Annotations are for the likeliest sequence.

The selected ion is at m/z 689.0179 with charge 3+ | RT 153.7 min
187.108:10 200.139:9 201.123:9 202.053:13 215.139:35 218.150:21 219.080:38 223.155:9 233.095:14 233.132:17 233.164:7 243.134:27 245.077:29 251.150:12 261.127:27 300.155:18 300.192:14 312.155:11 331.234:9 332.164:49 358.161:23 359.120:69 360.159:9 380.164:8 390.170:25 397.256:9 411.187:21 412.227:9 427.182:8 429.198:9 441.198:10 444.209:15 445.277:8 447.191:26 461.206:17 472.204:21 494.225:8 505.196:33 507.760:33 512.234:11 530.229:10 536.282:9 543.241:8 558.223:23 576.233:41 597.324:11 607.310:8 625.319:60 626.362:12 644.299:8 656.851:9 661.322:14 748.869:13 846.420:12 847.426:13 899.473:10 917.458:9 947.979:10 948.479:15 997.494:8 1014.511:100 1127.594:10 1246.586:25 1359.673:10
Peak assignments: 300.16 is b3, 397.26 is y3, 626.36 is y5, 748.87 is y12++, 899.47 is y7, 947.98 is y16++, 948.48 is y16++ isotope, 1246.59 is y10, 1359.67 is y11
Suggested sequence: GIEGLVHISEMSWTQHIK (high, 90%)
Modified residues: none
Precursor error: -7.0 ppm
Source protein: 30S ribosomal protein S1 (rpsA, Q8KFN4)
Order not fixed by the main ion series: G1-I2, G4-V6, S9-M11, S12-W13, T14-Q15, H16-K18
Probably mixed in: LESDLTMFIPAGSGHSVFR, 3+, precursor 688.68. Ions: 243.13 is b2, 846.42 is y8, 917.46 is y9, 1014.51 is y10, 1127.59 is y11

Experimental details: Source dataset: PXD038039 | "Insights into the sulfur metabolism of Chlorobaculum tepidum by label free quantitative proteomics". The sample analysed here came from Chlorobaculum tepidum TLS. The sample: material: whole cell lysate; time: 40 hours post incubation. For digestion, trypsin was used. Note that fragmentation was by HCD.